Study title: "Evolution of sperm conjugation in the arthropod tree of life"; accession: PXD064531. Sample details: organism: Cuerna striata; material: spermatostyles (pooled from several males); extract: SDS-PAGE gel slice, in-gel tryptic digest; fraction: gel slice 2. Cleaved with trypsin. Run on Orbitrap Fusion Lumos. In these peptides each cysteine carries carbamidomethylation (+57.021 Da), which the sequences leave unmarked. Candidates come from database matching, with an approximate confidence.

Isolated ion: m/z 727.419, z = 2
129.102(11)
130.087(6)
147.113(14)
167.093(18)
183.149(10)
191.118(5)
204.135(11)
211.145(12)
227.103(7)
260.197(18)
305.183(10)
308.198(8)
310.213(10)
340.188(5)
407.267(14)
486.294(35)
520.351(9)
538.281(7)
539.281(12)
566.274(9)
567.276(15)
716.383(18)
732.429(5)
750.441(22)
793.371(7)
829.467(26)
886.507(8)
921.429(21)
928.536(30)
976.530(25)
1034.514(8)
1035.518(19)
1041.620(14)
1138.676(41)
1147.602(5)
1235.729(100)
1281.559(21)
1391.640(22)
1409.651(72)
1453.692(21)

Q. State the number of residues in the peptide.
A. 13 residues long.

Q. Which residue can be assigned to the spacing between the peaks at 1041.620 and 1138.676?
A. Here the gap is 97.056, a match for proline (P) with its residue mass of 97.053.

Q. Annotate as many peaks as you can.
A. y11 (1235.73) | y10 (1138.68) | y4 (486.29) | y8 (928.54) | y7 (829.47) | y2 (260.20) | y6 (716.38) | y9 (1041.62) | int. PPLV (407.27) | y1 (147.11) | int. PL (211.15) | y1-H2O (129.10) | int. PL-CO (183.15) | int. PLV (310.21) | int. PPLVI (520.35) | int. PPL (308.20) | int. EP (227.10) | y1-NH3 (130.09) | int. PQ[+0.9840]L (340.19) | a2 (191.12)

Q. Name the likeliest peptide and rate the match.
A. FAPPLVITEPQ[+0.9840]LK - firm

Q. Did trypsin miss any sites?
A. No missed sites.